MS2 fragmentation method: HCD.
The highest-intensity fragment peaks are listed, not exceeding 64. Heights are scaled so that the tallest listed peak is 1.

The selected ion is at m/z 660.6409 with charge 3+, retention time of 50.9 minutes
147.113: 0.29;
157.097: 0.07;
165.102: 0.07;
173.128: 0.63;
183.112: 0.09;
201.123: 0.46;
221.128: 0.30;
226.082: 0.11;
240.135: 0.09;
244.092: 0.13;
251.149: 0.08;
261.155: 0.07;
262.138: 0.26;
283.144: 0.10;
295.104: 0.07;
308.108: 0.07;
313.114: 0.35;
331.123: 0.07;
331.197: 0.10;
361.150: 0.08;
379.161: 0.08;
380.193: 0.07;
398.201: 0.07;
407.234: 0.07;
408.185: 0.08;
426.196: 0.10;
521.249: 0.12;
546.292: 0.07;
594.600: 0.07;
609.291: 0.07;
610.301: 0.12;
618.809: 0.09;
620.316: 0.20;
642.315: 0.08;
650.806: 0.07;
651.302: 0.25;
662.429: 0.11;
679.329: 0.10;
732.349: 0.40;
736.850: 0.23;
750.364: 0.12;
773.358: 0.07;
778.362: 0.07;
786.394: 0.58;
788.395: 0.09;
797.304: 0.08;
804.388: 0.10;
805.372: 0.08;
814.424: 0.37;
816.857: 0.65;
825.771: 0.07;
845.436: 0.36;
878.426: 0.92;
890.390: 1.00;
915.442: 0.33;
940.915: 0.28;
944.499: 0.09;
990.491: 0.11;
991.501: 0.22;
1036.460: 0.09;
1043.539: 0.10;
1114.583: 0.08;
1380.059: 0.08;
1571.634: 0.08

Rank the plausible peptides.
VTFC(+57.02)DENAKEPENALDK (prob. 99%)

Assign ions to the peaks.
ion	m/z
y15^2	890.390
y14^2	816.857
a2	173.128
y7	786.394
b2	201.123
y8	915.442
y1	147.113
y16^2	940.915
y2	262.138
y13^2	736.850
int(EN)	244.092
int(EN-H2O)	226.082
y9	1043.539
y12^2	679.329
b2-H2O	183.112
y10	1114.583
int(FC(+57.02))	308.108

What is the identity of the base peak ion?
Ion y15^2 is the peak at m/z 890.390: the last 15 residues (FCDENAKEPENALDK), charge 2+.

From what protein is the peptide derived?
Transcription elongation factor, mitochondrial (TEFM, Q96QE5), residues 47 to 63.

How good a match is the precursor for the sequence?
The error is +3.4 ppm relative to the theoretical m/z of 660.6387.